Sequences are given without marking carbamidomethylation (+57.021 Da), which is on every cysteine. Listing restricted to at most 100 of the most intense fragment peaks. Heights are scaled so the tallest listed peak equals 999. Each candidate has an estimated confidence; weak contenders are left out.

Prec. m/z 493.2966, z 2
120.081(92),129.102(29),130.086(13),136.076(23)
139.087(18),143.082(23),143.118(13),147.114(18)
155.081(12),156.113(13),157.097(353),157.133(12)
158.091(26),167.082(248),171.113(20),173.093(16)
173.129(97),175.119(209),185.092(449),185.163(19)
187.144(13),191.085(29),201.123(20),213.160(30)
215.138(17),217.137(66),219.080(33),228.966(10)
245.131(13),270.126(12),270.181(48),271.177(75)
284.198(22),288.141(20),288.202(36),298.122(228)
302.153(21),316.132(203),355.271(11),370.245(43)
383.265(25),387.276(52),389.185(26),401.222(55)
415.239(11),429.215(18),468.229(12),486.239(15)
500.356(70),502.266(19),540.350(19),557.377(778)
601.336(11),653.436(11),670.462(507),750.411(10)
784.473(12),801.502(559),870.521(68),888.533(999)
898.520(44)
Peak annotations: 143.118 is internal IG-CO, 157.097 is a2, 158.091 is y1-NH3, 167.082 is b2-H2O, 171.113 is internal IG, 175.119 is y1, 185.092 is b2, 185.163 is internal IV-CO, 191.085 is internal SM-CO, 213.160 is internal IV, 217.137 is internal MI-CO, 219.080 is internal SM, 245.131 is internal MI, 270.181 is internal GIV, 271.177 is y2-NH3, 284.198 is internal IGI, 288.141 is a3, 288.202 is y2, 298.122 is b3-H2O, 302.153 is internal MIG, 316.132 is b3, 370.245 is y3-NH3, 383.265 is internal IGIV, 389.185 is internal SMIG, 401.222 is a4, 415.239 is internal MIGI, 429.215 is b4, 468.229 is b5-H2O, 486.239 is b5, 500.356 is y4, 540.350 is y5-NH3, 557.377 is y5, 653.436 is y6-NH3, 670.462 is y6, 784.473 is y7-NH3, 801.502 is y7, 870.521 is y8-H2O, 888.533 is y8
What it could be:
1. PSMIGIVLR, high
Modified residues: none | Precursor error: -0.4 ppm | Observed mass: 984.579 Da | Cleavage: one end was not made by the enzyme

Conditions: The sample: organism: Metallosphaera javensis; material: whole cells; treatment: none (host monoculture). Proteins were subjected to digestion with trypsin. Acquired on Orbitrap Exploris 480 with HCD.